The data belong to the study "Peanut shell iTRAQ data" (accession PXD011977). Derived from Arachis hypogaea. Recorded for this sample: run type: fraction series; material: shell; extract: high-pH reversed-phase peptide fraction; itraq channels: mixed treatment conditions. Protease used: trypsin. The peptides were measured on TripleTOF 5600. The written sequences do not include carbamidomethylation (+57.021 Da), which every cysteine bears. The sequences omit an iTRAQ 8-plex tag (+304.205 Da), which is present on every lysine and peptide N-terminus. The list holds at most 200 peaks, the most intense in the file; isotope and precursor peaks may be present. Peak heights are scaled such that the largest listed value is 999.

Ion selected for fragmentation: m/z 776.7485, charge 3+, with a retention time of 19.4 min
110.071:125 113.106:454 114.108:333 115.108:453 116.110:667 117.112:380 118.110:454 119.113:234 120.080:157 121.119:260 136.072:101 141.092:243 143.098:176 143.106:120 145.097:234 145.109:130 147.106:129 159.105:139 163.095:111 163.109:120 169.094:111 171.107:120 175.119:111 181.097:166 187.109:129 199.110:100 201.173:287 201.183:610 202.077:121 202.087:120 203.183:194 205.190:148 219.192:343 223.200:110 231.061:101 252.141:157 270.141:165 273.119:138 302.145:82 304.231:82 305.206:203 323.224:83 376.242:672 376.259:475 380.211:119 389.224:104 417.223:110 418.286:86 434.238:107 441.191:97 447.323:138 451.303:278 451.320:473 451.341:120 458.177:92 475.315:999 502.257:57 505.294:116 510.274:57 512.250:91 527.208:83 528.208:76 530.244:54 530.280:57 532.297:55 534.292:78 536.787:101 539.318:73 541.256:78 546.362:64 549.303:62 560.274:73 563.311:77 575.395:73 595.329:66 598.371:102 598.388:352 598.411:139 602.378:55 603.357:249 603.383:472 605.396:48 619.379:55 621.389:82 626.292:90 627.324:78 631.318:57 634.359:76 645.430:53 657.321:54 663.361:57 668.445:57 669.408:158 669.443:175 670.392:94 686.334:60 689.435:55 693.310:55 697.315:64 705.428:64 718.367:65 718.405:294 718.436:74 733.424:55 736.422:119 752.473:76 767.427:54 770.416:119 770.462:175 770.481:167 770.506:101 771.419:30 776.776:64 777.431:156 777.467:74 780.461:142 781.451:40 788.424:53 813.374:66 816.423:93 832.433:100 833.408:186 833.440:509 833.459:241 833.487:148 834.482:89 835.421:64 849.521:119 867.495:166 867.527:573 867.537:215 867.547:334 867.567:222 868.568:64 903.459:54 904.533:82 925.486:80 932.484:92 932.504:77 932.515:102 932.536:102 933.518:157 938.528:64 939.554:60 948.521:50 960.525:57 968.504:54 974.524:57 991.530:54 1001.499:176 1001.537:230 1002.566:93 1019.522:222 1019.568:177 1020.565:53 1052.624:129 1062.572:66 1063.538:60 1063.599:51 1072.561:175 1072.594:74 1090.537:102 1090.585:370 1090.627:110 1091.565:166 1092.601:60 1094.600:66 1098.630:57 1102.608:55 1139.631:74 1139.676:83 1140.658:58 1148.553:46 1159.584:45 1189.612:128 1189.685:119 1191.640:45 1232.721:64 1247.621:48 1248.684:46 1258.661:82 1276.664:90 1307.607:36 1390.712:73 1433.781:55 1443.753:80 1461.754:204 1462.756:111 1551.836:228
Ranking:
#1 AVQN[Deamidated]DVSAVSNAPTAFK (confidence 98%)
Modified residues: deamidation on N4; Chemical formula: C88[13C]14H166N26[15N]2O33; Precursor mass error: -14.8 ppm; Matched intensity: 36%; Backbone bonds with an ion: 14 of 16; Organism: Arachis hypogaea; Precursor neutral mass: 2327.224 Da
Interpreted peaks: y1 = 451.320, y2 = 598.388, y4 = 770.462, y5 = 867.527, y7 = 1052.624, y8 = 1139.631, b2 = 475.315, b3 = 603.383, b4 = 718.405, b5 = 833.440, b6 = 932.484, b7 = 1019.522, b8 = 1090.585, b10 = 1276.664, b11 = 1390.712, b12 = 1461.754, y4-H2O = 752.473, y5-H2O = 849.521, y16-NH3(2+) = 968.504, b7-H2O = 1001.537, b8-H2O = 1072.561, b10-H2O = 1258.661, b12-H2O = 1443.753, a2 = 447.323, a3 = 575.395, a8 = 1062.572, a10 = 1248.684, int SNA = 273.119, reporter ion = 113.106, reporter ion = 114.108, reporter ion = 115.108, reporter ion = 116.110, reporter ion = 117.112, reporter ion = 118.110, reporter ion = 119.113, reporter ion = 121.119, b12 iso1 = 1462.756